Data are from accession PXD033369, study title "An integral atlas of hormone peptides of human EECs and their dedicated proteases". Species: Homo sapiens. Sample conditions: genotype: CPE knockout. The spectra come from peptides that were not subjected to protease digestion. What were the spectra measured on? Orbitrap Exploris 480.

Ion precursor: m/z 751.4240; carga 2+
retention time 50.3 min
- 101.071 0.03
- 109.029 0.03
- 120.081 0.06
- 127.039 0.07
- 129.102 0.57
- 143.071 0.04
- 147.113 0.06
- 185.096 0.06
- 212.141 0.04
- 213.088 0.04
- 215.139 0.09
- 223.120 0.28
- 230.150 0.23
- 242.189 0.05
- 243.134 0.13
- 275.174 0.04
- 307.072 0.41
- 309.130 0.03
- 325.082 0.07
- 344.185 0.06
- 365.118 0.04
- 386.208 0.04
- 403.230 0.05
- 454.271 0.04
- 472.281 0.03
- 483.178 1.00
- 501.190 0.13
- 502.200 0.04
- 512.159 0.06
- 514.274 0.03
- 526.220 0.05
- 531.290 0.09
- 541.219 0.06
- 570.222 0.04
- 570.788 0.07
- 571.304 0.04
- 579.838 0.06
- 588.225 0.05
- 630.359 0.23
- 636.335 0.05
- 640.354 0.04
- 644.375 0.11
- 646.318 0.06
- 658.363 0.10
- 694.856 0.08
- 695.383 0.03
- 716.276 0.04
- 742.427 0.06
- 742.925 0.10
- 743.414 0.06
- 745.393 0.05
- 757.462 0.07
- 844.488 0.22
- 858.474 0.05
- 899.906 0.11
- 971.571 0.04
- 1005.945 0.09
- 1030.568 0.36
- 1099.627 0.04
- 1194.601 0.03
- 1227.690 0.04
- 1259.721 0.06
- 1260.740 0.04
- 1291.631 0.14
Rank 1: LETKWSLLQQQK
P(correct): 99%
Runners-up: nothing close
Share of listed intensity explained: 44% | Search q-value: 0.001 | Precursor neutral mass: 1500.833 Da
What each peak is:
immonium Q	101.071
y1-H2O	129.102
y1	147.113
a2	215.139
b2	243.134
y2	275.174
b3	344.185
y3-NH3	386.208
y3	403.230
b4-H2O	454.271
b4	472.281
y4-NH3	514.274
y4	531.290
y9²⁺	579.838
y10²⁺	630.359
b5-H2O	640.354
y5	644.375
b5	658.363
precursor-H2O²⁺	742.427
precursor-NH3²⁺	742.925
b6	745.393
y6	757.462
y7	844.488
b7	858.474
b8	971.571
y8	1030.568
b9	1099.627
b10	1227.690
y10	1259.721